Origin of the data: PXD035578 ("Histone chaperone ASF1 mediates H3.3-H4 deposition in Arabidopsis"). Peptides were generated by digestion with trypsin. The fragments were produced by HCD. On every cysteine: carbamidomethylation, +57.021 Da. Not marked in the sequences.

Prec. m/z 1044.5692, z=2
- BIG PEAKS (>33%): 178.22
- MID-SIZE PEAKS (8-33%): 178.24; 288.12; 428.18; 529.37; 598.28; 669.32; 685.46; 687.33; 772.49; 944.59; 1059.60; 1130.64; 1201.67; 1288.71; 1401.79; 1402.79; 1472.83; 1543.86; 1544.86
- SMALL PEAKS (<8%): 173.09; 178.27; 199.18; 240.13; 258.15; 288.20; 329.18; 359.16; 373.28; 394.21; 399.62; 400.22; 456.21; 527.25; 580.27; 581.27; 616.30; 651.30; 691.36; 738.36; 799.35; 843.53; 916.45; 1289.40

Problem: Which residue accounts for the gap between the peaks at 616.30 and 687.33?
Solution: The two peaks differ by 71.03; this matches alanine (A), residue mass 71.04.

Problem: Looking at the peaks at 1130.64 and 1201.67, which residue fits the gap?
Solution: The residue matching the gap of 71.03 is alanine (A), residue mass 71.04.

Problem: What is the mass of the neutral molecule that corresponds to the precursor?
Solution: The neutral mass is 2087.124 Da, from (m/z − 1.00728) × 2.

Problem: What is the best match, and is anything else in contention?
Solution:
#1 TADASVAAISAADTASGVGVLLK	probable

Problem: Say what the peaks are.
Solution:
1288.71,y14
529.37,y5
598.28,b7-H2O
1201.67,y13
288.12,b3
1544.86,y17 13C
1130.64,y12
1543.86,y17
1472.83,y16
1402.79,y15 13C
772.49,y8
687.33,b8
669.32,b8-H2O
428.18,b5-H2O
1401.79,y15
685.46,y7
944.59,y10
1059.60,y11
527.25,b6-H2O
359.16,b4
843.53,y9
616.30,b7
373.28,y3
173.09,b2
240.13,internal ASV-H2O
329.18,internal ASVA
258.15,internal ASV

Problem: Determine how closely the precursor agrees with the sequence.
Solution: The m/z calculates to 1044.5628, so the error is +6.1 ppm.